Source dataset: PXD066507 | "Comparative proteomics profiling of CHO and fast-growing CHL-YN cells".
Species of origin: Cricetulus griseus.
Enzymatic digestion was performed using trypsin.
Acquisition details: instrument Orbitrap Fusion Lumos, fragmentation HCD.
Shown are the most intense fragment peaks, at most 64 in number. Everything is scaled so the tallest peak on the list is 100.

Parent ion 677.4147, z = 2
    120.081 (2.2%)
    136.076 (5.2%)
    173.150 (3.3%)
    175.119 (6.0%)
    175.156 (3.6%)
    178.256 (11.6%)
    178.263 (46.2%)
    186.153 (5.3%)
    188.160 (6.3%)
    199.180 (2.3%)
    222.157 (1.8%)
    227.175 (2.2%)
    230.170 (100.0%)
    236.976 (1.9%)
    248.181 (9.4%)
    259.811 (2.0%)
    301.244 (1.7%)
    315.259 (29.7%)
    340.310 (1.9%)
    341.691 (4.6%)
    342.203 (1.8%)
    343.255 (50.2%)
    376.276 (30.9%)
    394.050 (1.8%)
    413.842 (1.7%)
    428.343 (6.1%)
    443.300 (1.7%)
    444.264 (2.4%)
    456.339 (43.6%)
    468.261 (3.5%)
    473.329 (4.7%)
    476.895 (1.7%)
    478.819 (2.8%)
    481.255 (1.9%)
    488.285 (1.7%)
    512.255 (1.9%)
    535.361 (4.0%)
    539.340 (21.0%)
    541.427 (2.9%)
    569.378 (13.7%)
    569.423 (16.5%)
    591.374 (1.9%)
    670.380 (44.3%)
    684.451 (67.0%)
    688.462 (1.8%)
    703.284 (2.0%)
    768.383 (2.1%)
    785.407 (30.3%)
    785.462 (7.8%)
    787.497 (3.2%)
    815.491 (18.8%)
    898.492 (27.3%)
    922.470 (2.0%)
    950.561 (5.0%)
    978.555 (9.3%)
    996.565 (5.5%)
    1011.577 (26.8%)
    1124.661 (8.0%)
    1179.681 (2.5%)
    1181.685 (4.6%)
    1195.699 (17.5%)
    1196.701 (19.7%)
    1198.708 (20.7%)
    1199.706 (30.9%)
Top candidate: [TMT6plex]-LLLDMYK[TMT6plex]
How sure: 99%
Explained intensity: 66%
Bond coverage: 6 of 6
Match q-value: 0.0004
Ions assigned: immonium Y at 136.08; int LL-CO at 199.18; int LL at 227.18; intact tag at 230.17; a1 at 315.26; int LLD at 342.20; b1 at 343.26; y1 at 376.28; a2 at 428.34; b2 at 456.34; y2 at 539.34; a3 at 541.43; b3 at 569.42; y3 at 670.38; b4 at 684.45; y4-NH3 at 768.38; y4 at 785.41; a5 at 787.50; b5 at 815.49; y5 at 898.49; a6 at 950.56; b6 at 978.56; y6 at 1011.58